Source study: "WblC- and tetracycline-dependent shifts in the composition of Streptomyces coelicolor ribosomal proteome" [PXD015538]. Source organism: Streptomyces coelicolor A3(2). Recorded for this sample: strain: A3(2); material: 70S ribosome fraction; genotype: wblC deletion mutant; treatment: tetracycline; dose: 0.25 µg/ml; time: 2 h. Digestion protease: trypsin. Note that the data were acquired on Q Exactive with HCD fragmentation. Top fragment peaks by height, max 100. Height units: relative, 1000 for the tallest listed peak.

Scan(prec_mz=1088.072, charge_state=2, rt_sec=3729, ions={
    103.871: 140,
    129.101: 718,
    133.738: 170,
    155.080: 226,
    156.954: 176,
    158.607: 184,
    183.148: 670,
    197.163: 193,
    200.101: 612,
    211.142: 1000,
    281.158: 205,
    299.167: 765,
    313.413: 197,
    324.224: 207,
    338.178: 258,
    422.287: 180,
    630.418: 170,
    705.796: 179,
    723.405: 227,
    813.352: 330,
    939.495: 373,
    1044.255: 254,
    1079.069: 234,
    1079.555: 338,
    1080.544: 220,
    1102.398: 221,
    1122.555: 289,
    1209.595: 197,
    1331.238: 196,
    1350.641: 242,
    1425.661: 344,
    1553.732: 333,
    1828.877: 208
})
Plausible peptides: {"QAVPLIKSESPLVGTGMEYR": "probable"}
Modifications: none
Theoretical neutral mass: 2174.1405 Da
Intensity explained: 40%
Backbone bonds with an ion: 8 of 19
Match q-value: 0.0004
Protein: DNA-directed RNA polymerase subunit beta (rpoB, Q9L0L0)
Position in protein: 600-619
Protein's organism: Streptomyces coelicolor
Observed mass: 2174.129 Da
Order not fixed by the main ion series: Q1-A2, P4-I6, S8-E9, P11-V13, G14-E18, Y19-R20
Peak labels:
200.101  b2
281.158  b3-18
299.167  b3
324.224  int PLI
338.178  y2
813.352  y7
1079.069  precursor-18^2
1079.555  precursor-17^2
1122.555  y10
1209.595  y11
1425.661  y13
1553.732  y14